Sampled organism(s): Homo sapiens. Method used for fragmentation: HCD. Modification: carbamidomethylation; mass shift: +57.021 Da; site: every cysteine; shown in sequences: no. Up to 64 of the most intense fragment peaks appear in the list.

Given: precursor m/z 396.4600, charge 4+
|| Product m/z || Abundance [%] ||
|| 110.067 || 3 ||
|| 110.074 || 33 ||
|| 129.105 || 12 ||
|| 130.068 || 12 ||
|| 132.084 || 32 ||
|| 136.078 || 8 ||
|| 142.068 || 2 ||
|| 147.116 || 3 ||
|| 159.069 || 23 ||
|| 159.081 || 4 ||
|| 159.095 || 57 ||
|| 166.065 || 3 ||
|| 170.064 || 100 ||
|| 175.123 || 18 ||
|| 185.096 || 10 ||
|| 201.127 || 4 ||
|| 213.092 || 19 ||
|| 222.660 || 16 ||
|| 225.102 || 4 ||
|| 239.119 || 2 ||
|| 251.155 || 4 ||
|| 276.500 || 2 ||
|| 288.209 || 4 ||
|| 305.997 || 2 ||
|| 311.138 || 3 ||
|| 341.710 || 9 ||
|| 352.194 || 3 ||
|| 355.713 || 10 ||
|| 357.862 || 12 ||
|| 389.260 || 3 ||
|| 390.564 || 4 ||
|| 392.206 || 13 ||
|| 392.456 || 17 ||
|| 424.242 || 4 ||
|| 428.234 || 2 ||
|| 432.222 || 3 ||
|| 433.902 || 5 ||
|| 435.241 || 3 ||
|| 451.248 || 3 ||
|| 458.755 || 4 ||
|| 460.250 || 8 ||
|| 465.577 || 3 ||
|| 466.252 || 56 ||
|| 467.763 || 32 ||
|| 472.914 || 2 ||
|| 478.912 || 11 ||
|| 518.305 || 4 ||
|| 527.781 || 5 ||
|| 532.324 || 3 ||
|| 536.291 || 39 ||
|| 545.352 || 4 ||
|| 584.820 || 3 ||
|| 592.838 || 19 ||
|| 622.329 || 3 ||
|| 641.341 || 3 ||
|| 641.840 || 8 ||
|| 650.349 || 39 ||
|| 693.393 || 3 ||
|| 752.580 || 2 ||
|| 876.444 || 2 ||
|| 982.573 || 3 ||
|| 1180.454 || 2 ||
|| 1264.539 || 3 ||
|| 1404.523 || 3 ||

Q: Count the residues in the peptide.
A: Residue count: 13.

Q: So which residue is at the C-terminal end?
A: Leucine or isoleucine [L/I].

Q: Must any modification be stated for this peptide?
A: No, none to report.

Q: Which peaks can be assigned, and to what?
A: 222.660 (y4++), 355.713 (y6++ +HE), 424.242 (y7++ +H), 467.763 (y8++ +S), 536.291 (y9++ +H), 357.862 (y9+++), 592.838 (y10++ +L), 650.349 (y11++ +D), 433.902 (y11+++), 466.252 (y12+++ +P), 693.393 (y6-NH3), 458.755 (y8-H2O++), 527.781 (y9-NH3++), 641.341 (y11-H2O++), 641.840 (y11-NH3++), 392.206 (p-NH3++++), 110.074 (imm. H), 159.095 (imm. W), 392.456 (p-NH3++++ 13C)

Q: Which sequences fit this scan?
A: WPDLHSHHELKAI
Reliability: 99%
Lower-ranked matches: none in contention

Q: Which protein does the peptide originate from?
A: Mothers against decapentaplegic homolog 2 (SMAD2, Q15796), residues 134 to 146.

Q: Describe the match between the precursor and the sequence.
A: Error +3.6 ppm vs. calculated m/z 396.4586.